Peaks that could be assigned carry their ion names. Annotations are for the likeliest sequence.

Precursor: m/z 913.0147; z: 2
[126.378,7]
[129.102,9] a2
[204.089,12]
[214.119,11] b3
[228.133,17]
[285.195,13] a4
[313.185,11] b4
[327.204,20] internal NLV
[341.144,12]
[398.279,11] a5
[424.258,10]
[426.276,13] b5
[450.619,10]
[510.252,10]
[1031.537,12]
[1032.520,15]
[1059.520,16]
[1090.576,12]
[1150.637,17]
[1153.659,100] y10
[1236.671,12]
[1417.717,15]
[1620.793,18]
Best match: VGGVLVM(ox)PLNDNLVQIK
Confidence: highly likely, 90%
Alternatives: nothing close
Mods: oxidation on M7
Formula: C81H141N21O24S
Calculated monoisotopic mass: 1824.0179 Da
Explained intensity: 49%
Backbone bonds with an ion: 4 of 16
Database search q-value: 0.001
Organism: Trichoplusia ni
Observed mass: 1824.015 Da
Residues whose order the peaks leave open: V1-G3, V6-M7, P8-K17

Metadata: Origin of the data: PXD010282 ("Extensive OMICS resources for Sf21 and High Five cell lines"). Species in the dataset: Spodoptera frugiperda and Trichoplusia ni. Sample conditions: strain: High Five; material: cells; extract: tryptic peptides, high pH reversed-phase prefractionated; method: MaxQuant Andromeda peak list, HCD FTMS. Proteolysis: trypsin. Fragment peaks have been charge-reduced to 1+ wherever their charge could be determined.